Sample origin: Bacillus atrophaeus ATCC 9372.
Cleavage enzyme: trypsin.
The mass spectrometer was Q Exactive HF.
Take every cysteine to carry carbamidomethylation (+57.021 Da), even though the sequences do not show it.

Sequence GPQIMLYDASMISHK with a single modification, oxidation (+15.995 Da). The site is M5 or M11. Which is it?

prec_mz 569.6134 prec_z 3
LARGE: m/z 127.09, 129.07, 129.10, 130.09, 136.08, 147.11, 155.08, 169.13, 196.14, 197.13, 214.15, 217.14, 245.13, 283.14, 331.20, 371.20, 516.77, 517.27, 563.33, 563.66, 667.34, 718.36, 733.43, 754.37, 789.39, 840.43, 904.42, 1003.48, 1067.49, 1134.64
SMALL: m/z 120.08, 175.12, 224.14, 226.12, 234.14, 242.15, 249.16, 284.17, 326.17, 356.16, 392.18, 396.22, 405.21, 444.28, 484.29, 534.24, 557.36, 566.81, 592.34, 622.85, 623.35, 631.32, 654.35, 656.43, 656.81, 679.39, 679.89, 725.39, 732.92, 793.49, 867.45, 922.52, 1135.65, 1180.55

The fragment evidence, y6+ at 718.36, y8+ at 904.42 and y9+ at 1067.49, agrees with M11 but not with M5. The modified residue is M11: GPQIMLYDASM[+15.9949]ISHK.

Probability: 99%
Annotated peaks: 147.11 = y1+ +K; 284.17 = y2+ +H; 371.20 = y3+ +S; 484.29 = y4+ +I; 631.32 = y5+ +M[+15.9949]; 718.36 = y6+ +S; 789.39 = y7+ +A; 904.42 = y8+ +D; 1067.49 = y9+ +Y; 534.24 = y9++; 155.08 = b2+ +GP; 283.14 = b3+ +Q; 396.22 = b4+ +I; 129.10 = y1-H2O+; 130.09 = y1-NH3+; 654.35 = y6-CH4SO+; 725.39 = y7-CH4SO+; 1003.48 = y9-CH4SO+; 127.09 = a2+; 136.08 = immonium Y
Probably mixed in: QITAEKIEHVLIPSK, 3+, precursor 569.33. Ions: 234.14 = y2+; 242.15 = b2+; 331.20 = y3+; 444.28 = y4+; 656.43 = y6+; 793.49 = y7+